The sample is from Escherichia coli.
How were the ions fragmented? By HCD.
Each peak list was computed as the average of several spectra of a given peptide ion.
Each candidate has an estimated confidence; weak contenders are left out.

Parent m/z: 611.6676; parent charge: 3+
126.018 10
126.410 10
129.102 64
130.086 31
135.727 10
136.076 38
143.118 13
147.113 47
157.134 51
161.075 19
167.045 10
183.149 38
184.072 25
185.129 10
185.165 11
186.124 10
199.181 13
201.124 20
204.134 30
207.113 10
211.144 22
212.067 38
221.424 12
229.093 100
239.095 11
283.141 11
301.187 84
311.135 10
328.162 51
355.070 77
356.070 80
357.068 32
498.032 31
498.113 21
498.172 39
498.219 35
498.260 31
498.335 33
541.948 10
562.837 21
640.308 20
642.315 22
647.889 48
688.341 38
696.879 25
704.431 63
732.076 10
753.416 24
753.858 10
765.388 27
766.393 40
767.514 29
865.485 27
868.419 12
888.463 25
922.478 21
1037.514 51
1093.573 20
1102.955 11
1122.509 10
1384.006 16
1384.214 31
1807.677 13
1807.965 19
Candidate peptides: {"NNVIGLLEDPKS[+79.9663]VVKK": "fairly high"}
PTMs: phosphorylation on S12; Chemical formula: C78H138N21O27P; Explained intensity: 33%; From protein: Tryptophan--tRNA ligase (trpS, P00954); Residues: 204-219; Organism: Escherichia coli; Order taken from the database: L6-D9, P10-K15
Annotation:
129.102 → y1-H2O
130.086 → y1-NH3
147.113 → y1
212.067 → b2-NH3
229.093 → b2
311.135 → b3-NH3
328.162 → b3
498.260 → b5
562.837 → y10-H3PO4 2+
647.889 → y12-H3PO4 2+
696.879 → y12 2+
704.431 → y13-H3PO4 2+
753.416 → y13 2+
767.514 → y7-H3PO4
865.485 → y7